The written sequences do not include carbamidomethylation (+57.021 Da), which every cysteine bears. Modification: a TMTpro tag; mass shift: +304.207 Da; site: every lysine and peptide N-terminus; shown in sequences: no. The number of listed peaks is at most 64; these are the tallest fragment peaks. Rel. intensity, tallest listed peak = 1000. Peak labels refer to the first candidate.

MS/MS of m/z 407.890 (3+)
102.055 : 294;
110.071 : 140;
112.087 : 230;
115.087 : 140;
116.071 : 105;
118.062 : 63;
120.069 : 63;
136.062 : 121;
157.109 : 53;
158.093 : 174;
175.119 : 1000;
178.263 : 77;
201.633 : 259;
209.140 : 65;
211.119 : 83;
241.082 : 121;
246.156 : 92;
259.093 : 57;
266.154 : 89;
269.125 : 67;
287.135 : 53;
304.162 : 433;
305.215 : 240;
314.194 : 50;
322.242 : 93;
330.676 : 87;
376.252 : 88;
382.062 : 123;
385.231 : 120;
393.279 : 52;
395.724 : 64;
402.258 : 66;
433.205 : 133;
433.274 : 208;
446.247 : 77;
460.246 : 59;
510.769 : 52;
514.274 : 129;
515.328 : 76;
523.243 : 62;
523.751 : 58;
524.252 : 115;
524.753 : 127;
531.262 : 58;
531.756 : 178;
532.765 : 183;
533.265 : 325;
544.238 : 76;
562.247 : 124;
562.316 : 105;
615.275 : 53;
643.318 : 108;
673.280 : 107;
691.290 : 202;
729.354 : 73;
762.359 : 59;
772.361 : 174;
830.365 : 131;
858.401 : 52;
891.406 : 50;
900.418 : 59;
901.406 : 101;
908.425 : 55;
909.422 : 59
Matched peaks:
mz,ion
175.119,y1
402.258,y3
201.633,y3++
266.154,y4++
330.676,y5++
433.274,b1
562.316,b2
157.109,y1-H2O
158.093,y1-NH3
314.194,y2-NH3
385.231,y3-NH3
514.274,y4-NH3
643.318,y5-NH3
772.361,y6-NH3
102.055,imm E
112.087,imm R-NH3
305.215,intact tag
Interpretation: QEEEARR
Assignment confidence: 98%
Modified residues: only the fixed ones | Molecular formula: C43[13C]7H85N15[15N]2O18 | Theoretical neutral mass: 1220.6434 Da | Matched intensity: 41% | Backbone bonds with an ion: 5 of 6 | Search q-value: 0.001 | Measured neutral mass: 1220.648 Da | Residues whose order the peaks leave open: A5-R6

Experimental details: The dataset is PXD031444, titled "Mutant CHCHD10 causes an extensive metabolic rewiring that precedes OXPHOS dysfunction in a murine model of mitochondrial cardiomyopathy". In terms of species, the sample is from Mus musculus. Recorded for this sample: material: heart. Cleavage enzyme: trypsin. Run on Orbitrap Fusion Lumos, fragmented with HCD.